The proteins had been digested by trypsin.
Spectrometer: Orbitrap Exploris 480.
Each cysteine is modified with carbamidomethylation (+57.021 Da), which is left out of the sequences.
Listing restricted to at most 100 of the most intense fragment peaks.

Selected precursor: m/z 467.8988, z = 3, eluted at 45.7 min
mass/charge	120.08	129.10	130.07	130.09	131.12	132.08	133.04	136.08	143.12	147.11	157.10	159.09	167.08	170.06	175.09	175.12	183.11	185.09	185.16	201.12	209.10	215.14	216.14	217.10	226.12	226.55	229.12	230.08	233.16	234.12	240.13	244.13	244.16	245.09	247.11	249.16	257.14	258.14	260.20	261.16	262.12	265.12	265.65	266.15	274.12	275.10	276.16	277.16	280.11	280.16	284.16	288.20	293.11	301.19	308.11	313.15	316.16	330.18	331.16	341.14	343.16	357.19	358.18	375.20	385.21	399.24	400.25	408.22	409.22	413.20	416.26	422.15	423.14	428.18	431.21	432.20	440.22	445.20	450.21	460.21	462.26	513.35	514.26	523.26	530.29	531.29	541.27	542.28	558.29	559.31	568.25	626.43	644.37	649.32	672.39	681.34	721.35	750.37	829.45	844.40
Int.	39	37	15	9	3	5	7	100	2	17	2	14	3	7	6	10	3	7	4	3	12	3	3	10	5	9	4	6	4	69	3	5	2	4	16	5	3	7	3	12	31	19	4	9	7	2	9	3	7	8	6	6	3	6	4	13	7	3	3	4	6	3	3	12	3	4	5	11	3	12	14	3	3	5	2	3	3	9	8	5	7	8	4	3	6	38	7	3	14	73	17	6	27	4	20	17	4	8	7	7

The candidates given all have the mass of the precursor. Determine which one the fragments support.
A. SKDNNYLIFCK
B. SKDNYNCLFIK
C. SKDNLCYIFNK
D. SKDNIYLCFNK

Option: D; peptide: SKDNIYLCFNK. Tally of matched b and y ions: 4 for A, 5 for B, 8 for C and 11 for D.

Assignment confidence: 99%
Annotated peaks: Imm-F (120.08), y1-18 (129.10), y1-17 (130.09), Imm-C(cam) (133.04), Imm-Y (136.08), y1 (147.11), b2 (216.14), y2-17 (244.13), y2 (261.16), b3-18 (313.15), b3 (331.16), int. DNI (343.16), y3 (408.22), int. CFN (422.15), b4-17 (428.18), b4 (445.20), a5 (530.29), b5 (558.29), y4 (568.25), y5 (681.34), b6 (721.35), y6 (844.40)